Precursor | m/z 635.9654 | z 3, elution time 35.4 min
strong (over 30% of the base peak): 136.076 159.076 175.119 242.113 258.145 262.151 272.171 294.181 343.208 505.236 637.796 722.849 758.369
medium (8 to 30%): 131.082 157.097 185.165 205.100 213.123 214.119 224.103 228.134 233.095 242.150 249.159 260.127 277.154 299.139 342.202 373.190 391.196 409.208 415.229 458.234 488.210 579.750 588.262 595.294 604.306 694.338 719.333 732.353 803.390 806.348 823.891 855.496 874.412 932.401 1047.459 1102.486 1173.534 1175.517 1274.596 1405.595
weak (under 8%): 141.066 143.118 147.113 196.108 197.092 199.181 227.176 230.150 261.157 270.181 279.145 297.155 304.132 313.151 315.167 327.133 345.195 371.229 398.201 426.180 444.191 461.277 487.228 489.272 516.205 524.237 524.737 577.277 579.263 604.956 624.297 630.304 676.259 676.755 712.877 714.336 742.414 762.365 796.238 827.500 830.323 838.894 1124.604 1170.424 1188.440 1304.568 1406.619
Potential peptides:
  GTTMAGIVQDEAHHDPAR, secure
Monoisotopic mass: 1904.8799 Da
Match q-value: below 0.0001
Protein: Glucose-methanol-choline oxidoreductase (Pden_4710, A1BB77)
Position in protein: 325-342
Protein's organism: Paracoccus denitrificans
Precursor neutral mass: 1904.874 Da
Peak annotations:
y1+	175.119
y3+	343.208
y4+	458.234
y5+	595.294
y6+	732.353
y7+	803.390
y9+	1047.459
y9++	524.237
y10+	1175.517
y10++	588.262
y11+	1274.596
y11++	637.796
y12++	694.338
y13++	722.849
y14++	758.369
y15++	823.891
y16++	874.412
b2+	159.076
b3+	260.127
y6-H2O+	714.336
y10-H2O++	579.263
y10-NH3++	579.750
b2-H2O+	141.066
b3-H2O+	242.113
b5-H2O+	444.191
a2+	131.082
TM-CO internal	205.100
VQ internal	228.134
TM internal	233.095
AGI internal	242.150
GIV internal	270.181
TMA internal	304.132
MAGI internal	373.190
y9++ iso1	524.737

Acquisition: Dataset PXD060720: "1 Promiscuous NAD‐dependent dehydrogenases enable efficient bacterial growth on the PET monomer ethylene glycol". The analysed material came from Paracoccus denitrificans SD1. The sample: material: cells. Proteins were digested with trypsin. Which instrument and fragmentation? Orbitrap Exploris 480 and HCD.